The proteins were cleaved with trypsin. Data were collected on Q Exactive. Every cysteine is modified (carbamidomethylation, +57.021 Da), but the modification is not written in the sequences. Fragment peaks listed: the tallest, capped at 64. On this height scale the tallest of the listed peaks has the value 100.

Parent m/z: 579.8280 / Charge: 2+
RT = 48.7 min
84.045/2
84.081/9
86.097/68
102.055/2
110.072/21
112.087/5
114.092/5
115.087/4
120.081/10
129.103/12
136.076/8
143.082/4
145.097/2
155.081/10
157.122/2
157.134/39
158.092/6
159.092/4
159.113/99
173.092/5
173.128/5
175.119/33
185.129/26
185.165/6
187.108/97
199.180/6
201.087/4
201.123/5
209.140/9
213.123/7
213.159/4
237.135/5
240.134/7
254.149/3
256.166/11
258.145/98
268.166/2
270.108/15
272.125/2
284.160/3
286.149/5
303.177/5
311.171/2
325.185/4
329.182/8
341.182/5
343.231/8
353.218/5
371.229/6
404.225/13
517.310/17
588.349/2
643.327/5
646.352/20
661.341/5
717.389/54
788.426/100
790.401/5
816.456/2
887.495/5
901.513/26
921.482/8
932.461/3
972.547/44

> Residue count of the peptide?
Peptide length = 11 residues.

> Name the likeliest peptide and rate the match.
SVAIAAELTQR - very strong, 99%

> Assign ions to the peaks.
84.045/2 E-H2O immonium
84.081/9 n/a
86.097/68 L/I immonium
102.055/2 E immonium
110.072/21 n/a
112.087/5 R-NH3 immonium
114.092/5 n/a
115.087/4 int AA-CO
120.081/10 n/a
129.103/12 n/a
136.076/8 n/a
143.082/4 int AA
145.097/2 n/a
155.081/10 n/a
157.122/2 n/a
157.134/39 int AI-CO
158.092/6 y1-NH3+
159.092/4 n/a
159.113/99 a2+
173.092/5 int AE-CO
173.128/5 n/a
175.119/33 y1+
185.129/26 int AI
185.165/6 n/a
187.108/97 b2+
199.180/6 n/a
201.087/4 int AE
201.123/5 n/a
209.140/9 n/a
213.123/7 n/a
213.159/4 n/a
237.135/5 n/a
240.134/7 b3-H2O+
254.149/3 n/a
256.166/11 int AIA
258.145/98 b3+
268.166/2 n/a
270.108/15 n/a
272.125/2 int AAE
284.160/3 n/a
286.149/5 y2-NH3+
303.177/5 y2+
311.171/2 n/a
325.185/4 n/a
329.182/8 n/a
341.182/5 n/a
343.231/8 a4+
353.218/5 b4-H2O+
371.229/6 b4+
404.225/13 y3+
517.310/17 y4+
588.349/2 n/a
643.327/5 n/a
646.352/20 y5+
661.341/5 n/a
717.389/54 y6+
788.426/100 y7+
790.401/5 n/a
816.456/2 n/a
887.495/5 n/a
901.513/26 y8+
921.482/8 n/a
932.461/3 n/a
972.547/44 y9+

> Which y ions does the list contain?
y1, y2, y3, y4, y5, y6, y7, y8 and y9.

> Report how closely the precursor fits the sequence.
The calculated value is m/z 579.8275, and the resulting error is +0.9 ppm.

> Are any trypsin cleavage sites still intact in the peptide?
None present.